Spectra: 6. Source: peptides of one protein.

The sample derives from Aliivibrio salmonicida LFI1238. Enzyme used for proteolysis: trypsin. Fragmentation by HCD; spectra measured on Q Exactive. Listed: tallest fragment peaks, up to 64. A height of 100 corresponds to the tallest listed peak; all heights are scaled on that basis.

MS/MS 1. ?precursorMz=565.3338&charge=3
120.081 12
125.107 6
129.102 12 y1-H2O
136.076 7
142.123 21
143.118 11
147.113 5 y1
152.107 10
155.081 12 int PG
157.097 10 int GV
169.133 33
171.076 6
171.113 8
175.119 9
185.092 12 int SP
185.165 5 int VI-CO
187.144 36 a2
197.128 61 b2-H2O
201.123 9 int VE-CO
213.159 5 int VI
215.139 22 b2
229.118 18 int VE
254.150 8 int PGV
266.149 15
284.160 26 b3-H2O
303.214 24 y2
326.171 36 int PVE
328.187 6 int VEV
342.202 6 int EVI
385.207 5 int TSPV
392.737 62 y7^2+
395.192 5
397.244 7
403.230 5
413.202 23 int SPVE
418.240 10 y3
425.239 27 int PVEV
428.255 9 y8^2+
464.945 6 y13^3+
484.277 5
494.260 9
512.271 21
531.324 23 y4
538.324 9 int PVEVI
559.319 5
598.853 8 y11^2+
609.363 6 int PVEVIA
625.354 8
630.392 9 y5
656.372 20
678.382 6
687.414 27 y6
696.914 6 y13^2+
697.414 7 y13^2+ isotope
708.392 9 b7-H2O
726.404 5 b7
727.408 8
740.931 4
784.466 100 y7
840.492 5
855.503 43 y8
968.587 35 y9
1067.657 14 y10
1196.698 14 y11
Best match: LTSPVEVIAPGVIDRK - confident

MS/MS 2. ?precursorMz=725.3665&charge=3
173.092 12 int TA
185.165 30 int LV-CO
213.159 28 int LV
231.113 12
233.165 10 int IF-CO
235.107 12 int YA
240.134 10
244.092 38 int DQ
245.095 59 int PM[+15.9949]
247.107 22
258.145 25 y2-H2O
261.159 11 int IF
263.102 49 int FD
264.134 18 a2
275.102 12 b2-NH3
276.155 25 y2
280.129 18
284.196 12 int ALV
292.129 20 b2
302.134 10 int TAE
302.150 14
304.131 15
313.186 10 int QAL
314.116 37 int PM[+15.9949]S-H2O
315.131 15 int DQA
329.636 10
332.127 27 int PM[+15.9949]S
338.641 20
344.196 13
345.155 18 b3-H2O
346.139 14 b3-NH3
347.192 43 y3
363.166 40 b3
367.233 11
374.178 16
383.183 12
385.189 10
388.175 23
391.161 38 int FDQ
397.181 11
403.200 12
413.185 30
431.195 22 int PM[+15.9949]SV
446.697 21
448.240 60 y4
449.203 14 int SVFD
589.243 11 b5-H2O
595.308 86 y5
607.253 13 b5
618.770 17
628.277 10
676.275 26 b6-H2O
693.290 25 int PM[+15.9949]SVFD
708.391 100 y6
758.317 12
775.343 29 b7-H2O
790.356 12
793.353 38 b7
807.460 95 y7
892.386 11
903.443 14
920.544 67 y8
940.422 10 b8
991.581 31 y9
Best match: QYAPM[+15.9949]SVFDQALVIFTAEK - confident

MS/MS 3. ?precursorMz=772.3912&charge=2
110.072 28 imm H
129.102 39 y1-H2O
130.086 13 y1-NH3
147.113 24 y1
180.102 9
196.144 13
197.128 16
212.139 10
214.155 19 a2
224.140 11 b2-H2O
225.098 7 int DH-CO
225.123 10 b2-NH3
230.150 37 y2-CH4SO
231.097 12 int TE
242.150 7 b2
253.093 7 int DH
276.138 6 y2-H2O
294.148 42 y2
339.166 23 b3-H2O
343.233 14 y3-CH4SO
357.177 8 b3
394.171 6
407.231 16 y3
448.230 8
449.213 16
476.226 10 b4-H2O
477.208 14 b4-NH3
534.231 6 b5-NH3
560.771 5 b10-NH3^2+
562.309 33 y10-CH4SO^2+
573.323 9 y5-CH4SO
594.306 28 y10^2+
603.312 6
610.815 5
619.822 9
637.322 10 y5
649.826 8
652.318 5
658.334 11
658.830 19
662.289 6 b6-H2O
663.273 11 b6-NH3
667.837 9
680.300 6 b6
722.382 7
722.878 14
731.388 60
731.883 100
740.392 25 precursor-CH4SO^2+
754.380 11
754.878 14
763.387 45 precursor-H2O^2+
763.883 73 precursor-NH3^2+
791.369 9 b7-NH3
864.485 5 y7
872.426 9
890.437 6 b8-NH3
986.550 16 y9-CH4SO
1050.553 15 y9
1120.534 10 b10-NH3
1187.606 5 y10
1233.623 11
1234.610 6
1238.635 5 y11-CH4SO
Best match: QLDHGEKVTELM[+15.9949]K - confident

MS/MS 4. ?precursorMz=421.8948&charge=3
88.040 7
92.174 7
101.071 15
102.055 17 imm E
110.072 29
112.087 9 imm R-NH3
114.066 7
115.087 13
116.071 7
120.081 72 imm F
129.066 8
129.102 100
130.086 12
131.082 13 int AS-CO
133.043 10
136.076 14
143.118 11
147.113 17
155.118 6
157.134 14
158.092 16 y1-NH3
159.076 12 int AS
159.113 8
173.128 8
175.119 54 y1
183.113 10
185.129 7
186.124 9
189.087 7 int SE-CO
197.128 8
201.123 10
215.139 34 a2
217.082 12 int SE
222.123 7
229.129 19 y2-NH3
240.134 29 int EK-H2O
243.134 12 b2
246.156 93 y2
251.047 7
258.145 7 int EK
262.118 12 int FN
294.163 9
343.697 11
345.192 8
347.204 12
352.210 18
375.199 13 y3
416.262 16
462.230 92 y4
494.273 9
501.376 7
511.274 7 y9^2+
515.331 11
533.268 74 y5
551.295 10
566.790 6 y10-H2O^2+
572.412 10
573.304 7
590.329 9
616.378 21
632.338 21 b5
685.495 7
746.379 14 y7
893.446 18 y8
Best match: IEKFNVASEAR - confident

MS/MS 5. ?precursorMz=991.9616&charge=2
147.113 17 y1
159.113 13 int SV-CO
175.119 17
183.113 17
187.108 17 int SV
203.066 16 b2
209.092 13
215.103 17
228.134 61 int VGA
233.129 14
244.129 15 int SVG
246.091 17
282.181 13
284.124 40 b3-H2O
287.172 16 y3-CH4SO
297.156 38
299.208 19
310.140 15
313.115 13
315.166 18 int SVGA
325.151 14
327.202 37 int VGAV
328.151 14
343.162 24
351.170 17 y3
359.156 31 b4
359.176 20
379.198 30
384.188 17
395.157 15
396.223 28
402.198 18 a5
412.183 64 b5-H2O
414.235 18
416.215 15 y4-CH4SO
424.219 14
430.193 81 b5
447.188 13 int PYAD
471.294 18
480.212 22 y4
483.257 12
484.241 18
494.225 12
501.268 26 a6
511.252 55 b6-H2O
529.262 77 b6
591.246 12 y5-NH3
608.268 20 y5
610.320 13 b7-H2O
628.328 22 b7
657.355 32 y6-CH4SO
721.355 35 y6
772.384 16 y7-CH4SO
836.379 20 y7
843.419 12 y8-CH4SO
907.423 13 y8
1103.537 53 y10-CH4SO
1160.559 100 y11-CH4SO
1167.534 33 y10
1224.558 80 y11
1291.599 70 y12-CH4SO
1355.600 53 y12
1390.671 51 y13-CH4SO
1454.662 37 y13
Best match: DSVGAVVMGPYADLQEGM[+15.9949]K - confident

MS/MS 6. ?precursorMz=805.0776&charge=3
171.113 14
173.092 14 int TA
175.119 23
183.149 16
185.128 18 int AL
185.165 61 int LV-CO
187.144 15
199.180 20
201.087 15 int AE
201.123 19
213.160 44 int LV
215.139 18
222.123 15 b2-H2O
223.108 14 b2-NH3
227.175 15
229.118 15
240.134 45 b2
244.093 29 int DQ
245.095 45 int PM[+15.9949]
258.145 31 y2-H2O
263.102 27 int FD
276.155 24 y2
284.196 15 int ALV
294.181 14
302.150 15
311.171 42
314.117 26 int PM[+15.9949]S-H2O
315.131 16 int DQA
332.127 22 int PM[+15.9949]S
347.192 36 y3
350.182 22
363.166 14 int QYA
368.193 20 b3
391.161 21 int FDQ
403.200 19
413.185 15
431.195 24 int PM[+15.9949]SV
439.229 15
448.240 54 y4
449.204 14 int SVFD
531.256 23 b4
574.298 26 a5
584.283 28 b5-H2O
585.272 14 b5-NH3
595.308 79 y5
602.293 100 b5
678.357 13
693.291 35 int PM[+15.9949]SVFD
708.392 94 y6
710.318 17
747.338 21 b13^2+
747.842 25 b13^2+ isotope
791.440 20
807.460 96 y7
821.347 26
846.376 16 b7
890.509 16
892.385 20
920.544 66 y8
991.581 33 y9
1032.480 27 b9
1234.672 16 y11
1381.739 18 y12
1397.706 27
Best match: [-17.0265]-QKQYAPM[+15.9949]SVFDQALVIFTAEK - confident

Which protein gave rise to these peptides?
ATP synthase subunit alpha (atpA, B6EHT9).

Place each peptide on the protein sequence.
IEKFNVASEAR (16-26), DSVGAVVMGPYADLQEGMK (69-87), LTSPVEVIAPGVIDRK (125-140), QLDHGEKVTELMK (420-432), QKQYAPMSVFDQALVIFTAEK (433-453), QYAPMSVFDQALVIFTAEK (435-453).

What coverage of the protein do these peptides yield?
16% of the sequence (80 out of 513 residues).